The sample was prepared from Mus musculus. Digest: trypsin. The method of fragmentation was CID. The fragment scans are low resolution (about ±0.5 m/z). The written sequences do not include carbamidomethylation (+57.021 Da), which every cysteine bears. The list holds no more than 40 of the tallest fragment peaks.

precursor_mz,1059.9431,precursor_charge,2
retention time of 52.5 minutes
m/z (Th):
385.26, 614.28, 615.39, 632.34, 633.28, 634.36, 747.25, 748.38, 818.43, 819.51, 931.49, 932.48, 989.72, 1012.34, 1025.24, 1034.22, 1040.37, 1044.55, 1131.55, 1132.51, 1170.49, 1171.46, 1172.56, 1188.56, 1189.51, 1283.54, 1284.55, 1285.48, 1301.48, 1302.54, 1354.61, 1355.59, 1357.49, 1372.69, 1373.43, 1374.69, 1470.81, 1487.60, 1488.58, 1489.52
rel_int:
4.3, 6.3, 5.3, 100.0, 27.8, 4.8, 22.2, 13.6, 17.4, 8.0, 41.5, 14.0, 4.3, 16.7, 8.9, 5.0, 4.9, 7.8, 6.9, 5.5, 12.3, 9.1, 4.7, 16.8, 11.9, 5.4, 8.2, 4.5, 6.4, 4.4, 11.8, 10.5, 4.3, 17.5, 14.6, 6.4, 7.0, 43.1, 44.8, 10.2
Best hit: GYFDEDM[Oxidation]NSILADPGDDTK
Probability correct: 0.90
Mods: oxidation on M7
Formula: C89H131N21O37S
Theoretical neutral mass: 2117.8735 Da
Mass error: -0.9 ppm
Intensity explained: 80%
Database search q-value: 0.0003
Taxon: Mus musculus
Measured neutral mass: 2117.872 Da
Annotation:
614.28 y6-H2O+
632.34 y6+
633.28 y6+ iso1
747.25 y7+
748.38 y7+ iso1
818.43 y8+
819.51 y8+ iso1
931.49 y9+
932.48 y9+ iso1
1044.55 y10+
1131.55 y11+
1132.51 y11+ iso1
1170.49 b10-H2O+
1188.56 b10+
1189.51 b10+ iso1
1283.54 b11-H2O+
1284.55 b11-NH3+
1285.48 b11-NH3+ iso1
1301.48 b11+
1302.54 b11+ iso1
1354.61 b12-H2O+
1372.69 b12+
1374.69 y13-H2O+
1487.60 b13+
1488.58 b13+ iso1